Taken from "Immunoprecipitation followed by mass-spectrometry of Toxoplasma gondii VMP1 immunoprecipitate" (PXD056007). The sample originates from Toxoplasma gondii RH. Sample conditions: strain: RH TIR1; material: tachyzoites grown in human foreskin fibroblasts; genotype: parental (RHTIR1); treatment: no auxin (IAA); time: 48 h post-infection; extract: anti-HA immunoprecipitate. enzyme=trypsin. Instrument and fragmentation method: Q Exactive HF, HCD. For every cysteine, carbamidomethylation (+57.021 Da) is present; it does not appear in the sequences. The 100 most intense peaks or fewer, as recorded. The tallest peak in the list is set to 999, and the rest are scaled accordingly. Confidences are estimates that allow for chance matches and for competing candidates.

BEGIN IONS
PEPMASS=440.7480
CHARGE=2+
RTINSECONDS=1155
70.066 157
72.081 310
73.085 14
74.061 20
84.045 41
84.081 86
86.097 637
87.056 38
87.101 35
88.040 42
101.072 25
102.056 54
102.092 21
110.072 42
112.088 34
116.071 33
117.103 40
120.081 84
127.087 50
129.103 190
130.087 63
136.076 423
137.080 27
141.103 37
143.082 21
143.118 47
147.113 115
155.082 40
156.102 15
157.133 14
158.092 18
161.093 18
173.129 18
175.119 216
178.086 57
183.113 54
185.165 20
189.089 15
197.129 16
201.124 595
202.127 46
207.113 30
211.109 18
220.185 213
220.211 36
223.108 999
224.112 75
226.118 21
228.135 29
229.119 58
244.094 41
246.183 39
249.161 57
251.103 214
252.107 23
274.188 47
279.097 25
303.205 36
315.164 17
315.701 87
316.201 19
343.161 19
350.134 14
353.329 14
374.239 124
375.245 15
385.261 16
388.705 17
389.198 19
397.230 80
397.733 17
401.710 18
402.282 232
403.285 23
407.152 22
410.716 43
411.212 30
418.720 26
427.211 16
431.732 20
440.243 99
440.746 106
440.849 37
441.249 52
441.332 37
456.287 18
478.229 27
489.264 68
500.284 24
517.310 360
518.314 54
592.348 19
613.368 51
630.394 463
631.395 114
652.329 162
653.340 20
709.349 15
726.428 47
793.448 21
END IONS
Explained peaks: 72.081 -> immonium V, 73.085 -> immonium V isotope, 84.081 -> immonium K-NH3, 86.097 -> immonium L/I, 87.101 -> immonium L/I isotope, 88.040 -> immonium D, 112.088 -> immonium R-NH3, 136.076 -> immonium Y, 137.080 -> immonium Y isotope, 158.092 -> y1-NH3+, 175.119 -> y1+, 201.124 -> int LD-CO, 202.127 -> int LD-CO isotope, 223.108 -> a2+, 224.112 -> a2+ isotope, 229.119 -> int LD, 251.103 -> b2+, 252.107 -> b2+ isotope, 274.188 -> y2+, 315.701 -> y5++, 316.201 -> y5++ isotope, 397.230 -> y6++, 397.733 -> y6++ isotope, 402.282 -> y3+, 403.285 -> y3+ isotope, 440.746 -> precursor++, 441.249 -> precursor++ isotope, 500.284 -> y4-NH3+, 517.310 -> y4+, 518.314 -> y4+ isotope, 613.368 -> y5-NH3+, 630.394 -> y5+, 631.395 -> y5+ isotope
Candidate: SYLDKVR
Estimated confidence: confident, 99%
Formula: C39H65N11O12 | Calculated mass: 879.4814 Da | Share of listed intensity explained: 66% | Bond coverage: 6 of 6 | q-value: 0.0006 | Precursor neutral mass: 879.481 Da | Cleavage: one end was not made by the enzyme | Order not fixed by the main ion series: none